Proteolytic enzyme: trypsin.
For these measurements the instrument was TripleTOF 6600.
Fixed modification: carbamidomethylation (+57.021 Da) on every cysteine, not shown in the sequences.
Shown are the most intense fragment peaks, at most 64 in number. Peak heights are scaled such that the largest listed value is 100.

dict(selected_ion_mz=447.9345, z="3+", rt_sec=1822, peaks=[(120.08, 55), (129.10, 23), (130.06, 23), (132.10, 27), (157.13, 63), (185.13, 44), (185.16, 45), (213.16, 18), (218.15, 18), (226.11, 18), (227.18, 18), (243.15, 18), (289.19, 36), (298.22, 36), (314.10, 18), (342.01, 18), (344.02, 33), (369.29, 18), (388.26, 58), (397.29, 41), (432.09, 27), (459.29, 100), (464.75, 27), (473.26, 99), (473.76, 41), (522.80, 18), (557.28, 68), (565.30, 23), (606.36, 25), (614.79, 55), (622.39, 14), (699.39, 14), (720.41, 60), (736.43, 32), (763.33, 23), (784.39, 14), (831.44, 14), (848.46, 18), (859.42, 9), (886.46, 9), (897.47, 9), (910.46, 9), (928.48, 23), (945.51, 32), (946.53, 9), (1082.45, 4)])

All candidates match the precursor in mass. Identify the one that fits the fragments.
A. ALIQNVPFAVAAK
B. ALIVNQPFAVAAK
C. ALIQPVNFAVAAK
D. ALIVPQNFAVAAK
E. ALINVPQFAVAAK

D = ALIVPQNFAVAAK. Matched b and y ion counts: 9 for A, 12 for B, 11 for C, 15 for D and 9 for E.

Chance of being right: 99%
Fragment ions: 120.08 is immonium F | 129.10 is y1-18 | 157.13 is a2 | 185.13 is b2 | 185.16 is internal IV-28 | 213.16 is internal IV | 218.15 is y2 | 227.18 is internal LI | 289.19 is y3 | 298.22 is b3 | 388.26 is y4 | 397.29 is b4 | 459.29 is y5 | 464.75 is y9-17(2+) | 473.26 is y9(2+) | 522.80 is y10(2+) | 606.36 is y6 | 622.39 is b6 | 720.41 is y7 | 736.43 is b7 | 831.44 is y8-17 | 848.46 is y8 | 928.48 is y9-17 | 945.51 is y9